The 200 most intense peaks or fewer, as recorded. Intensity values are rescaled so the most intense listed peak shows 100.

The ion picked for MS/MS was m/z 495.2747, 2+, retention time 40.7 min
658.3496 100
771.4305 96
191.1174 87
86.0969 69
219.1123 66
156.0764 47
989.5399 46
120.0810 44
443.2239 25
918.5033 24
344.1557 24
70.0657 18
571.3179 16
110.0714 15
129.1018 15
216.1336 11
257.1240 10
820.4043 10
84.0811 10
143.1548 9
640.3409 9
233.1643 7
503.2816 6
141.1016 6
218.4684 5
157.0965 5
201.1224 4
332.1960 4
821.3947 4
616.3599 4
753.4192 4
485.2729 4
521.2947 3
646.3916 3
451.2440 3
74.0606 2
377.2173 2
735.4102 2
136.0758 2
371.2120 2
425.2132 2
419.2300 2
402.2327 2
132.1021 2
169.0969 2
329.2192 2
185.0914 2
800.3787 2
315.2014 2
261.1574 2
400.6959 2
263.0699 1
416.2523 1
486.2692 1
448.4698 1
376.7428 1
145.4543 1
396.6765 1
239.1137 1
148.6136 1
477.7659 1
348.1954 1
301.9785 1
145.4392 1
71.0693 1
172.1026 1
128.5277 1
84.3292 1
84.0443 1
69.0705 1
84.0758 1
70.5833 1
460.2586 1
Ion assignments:
ion	m/z
y_1	156.0764
y_2	257.1240
y_3	344.1557
y_4	443.2239
y_5	571.3179
y_6	658.3496
y_7	771.4305
y_8	918.5033
b_2	219.1123
b_3	332.1960
b_4	419.2300
b_6	646.3916
y_2-H2O	239.1137
y_4-H2O	425.2132
y_6-H2O	640.3409
y_7-H2O	753.4192
y_7-H2O^2	377.2173
y_8-NH3^2	451.2440
a_2	191.1174
precursor-H2O^2	486.2692
precursor	989.5399
int. IS	201.1224
int. SK	216.1336
int. FI-CO	233.1643
int. FI	261.1574
int. SKV	315.2014
int. ISK	329.2192
int. SKVS	402.2327
int. KVST	416.2523
Imm-T	74.0606
Imm-K-NH3	84.0811
Imm-L/I	86.0969
Imm-H	110.0714
Imm-F	120.0810
ID: AFISKVSTH
ID confidence: near certain, 99%
Formula: C45H72N12O13
Calculated monoisotopic mass: 988.5342 Da
Error: +0.7 ppm
Intensity explained: 85%
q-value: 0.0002
Measured neutral mass: 988.535 Da
Residues whose order the peaks leave open: none

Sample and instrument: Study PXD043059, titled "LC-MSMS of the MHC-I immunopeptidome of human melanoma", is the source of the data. The biological material was derived from Homo sapiens. Recorded for this sample: extract: MHC class I immunoprecipitated peptides. The experiment did not involve protease digestion of the sample. These spectra were measured on orbitrap.